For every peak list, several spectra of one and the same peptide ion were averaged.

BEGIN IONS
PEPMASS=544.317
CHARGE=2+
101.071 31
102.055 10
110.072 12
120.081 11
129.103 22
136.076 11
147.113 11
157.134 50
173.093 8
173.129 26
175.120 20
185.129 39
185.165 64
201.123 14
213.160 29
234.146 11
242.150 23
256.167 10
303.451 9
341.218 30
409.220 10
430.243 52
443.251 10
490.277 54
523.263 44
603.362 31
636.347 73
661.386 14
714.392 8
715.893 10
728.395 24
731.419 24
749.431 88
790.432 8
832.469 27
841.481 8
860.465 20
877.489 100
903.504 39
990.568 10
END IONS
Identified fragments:
175.120 → y1 +R
490.277 → y4 +PAF
603.362 → y5 +I
731.419 → y6 +Q
832.469 → y7 +T
903.504 → y8 +A
185.129 → b2 +AL
256.167 → b3 +A
714.392 → y6-NH3
443.251 → y8-H2O 2+
157.134 → a2
101.071 → immonium Q
120.081 → immonium F
Peptide call: ALATQIPAFR - 0.99
Formula: C50H82N14O13
Calculated monoisotopic mass: 1086.6186 Da
Backbone bonds with an ion: 6 of 9

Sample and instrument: Sampled organism(s): Escherichia coli. The peptide ions were fragmented by HCD.